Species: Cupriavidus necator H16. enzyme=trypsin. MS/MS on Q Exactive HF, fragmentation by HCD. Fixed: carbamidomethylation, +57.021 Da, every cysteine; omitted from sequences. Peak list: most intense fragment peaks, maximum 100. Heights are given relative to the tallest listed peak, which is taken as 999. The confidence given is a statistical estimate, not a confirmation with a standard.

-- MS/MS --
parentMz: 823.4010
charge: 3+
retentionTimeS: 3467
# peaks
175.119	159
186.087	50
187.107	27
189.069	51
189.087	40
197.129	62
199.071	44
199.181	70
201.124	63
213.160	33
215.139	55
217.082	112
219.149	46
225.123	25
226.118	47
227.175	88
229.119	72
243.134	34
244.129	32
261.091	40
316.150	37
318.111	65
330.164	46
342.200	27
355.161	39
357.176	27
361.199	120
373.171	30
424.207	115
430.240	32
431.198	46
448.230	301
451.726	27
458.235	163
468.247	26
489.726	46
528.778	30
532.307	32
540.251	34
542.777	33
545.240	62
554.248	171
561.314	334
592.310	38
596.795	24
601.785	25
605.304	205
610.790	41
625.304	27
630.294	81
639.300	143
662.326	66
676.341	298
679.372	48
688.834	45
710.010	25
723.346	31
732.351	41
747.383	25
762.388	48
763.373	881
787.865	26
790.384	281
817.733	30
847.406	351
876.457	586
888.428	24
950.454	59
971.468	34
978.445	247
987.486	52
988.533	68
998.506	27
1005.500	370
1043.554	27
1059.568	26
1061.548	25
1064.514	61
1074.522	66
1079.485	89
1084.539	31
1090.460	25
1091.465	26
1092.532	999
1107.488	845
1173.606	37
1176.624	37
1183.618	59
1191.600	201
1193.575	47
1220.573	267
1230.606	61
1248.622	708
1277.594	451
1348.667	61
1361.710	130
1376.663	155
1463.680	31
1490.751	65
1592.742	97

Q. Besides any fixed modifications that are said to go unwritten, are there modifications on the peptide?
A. No modification to report.

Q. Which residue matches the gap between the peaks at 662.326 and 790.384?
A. The spacing of 128.058 matches glutamine (Q), whose residue mass is 128.059.

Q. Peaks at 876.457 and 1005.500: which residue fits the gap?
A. The gap comes to 129.043. The residue that fits is glutamate (E), residue mass 129.043.

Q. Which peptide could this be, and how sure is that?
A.
1. RDSVFGQGMEIGVSEISDISWR - very strong, 99%

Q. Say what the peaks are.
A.
175.119	y1
186.087	internal-GQ
187.107	internal-SV
189.069	internal-GM
189.087	internal-SE-28
199.071	internal-SE-18
201.124	internal-IS
215.139	internal-EI-28
217.082	internal-SE
225.123	internal-EI-18
226.118	internal-GVS-18
229.119	internal-DI
243.134	internal-EI
244.129	internal-GVS
261.091	internal-ME
316.150	internal-VSE
318.111	internal-GME
330.164	y5-17^2+
361.199	y2
373.171	internal-GVSE
424.207	b8^2+
430.240	a4
431.198	internal-GMEI
448.230	y3
458.235	b4
489.726	b9^2+
545.240	b10-18^2+
554.248	b10^2+
561.314	y4
601.785	b11-18^2+
605.304	b5
610.790	b11^2+
630.294	b12-18^2+
639.300	b12^2+
662.326	b6
676.341	y5
688.834	b13^2+
723.346	b14-18^2+
732.351	b14^2+
762.388	a7
763.373	y6
787.865	b15-18^2+
790.384	b7
847.406	b8
876.457	y7
950.454	a9
978.445	b9
987.486	y8-18
1005.500	y8
1074.522	y9-18
1090.460	b10-17
1091.465	b10-17 isotope
1092.532	y9
1107.488	b10
1191.600	y10
1220.573	b11
1230.606	y11-18
1248.622	y11
1277.594	b12
1348.667	a13
1361.710	y12
1376.663	b13
1490.751	y13
1592.742	b15

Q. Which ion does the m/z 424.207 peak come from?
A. Peak at m/z 424.207, assigned b8^2+: the first 8 residues (RDSVFGQG), charge 2+.

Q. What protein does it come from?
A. Insulinase family protein (H16_A0364, Q0KEQ6), residues 439 to 460.